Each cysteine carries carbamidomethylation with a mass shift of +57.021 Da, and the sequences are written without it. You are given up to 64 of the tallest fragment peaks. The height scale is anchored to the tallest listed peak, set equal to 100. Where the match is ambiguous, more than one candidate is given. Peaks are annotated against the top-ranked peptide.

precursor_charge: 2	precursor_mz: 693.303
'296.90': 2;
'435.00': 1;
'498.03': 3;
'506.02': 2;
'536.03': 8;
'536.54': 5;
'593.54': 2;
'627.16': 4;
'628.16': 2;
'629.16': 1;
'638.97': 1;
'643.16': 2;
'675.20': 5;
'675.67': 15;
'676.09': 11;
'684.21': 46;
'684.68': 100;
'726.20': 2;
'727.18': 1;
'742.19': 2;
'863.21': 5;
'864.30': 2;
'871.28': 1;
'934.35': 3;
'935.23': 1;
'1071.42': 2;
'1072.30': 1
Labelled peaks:
498.03	y3
627.16	y4
726.20	y5
863.21	y6
934.35	y7
536.03	y8²⁺
593.54	y9²⁺
643.16	b6-NH3
742.19	b7-NH3
871.28	b8-NH3
684.68	prec-H2O²⁺
628.16	y4 iso1
727.18	y5 iso1
864.30	y6 iso1
935.23	y7 iso1
Match: QADHAHVEYCR
Chance of being right: 0.99
Calculated mass: 1384.5942 Da
Share of listed intensity explained: 60%

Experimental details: Sample source (organism): Rhizobium cf. leguminosarum. Conditions of this sample: material: whole cell lysate; treatment: sulfoquinovose. Digestion: trypsin. These are CID spectra acquired on LTQ Orbitrap Elite. MS2 resolution: low (0.5 m/z tolerance).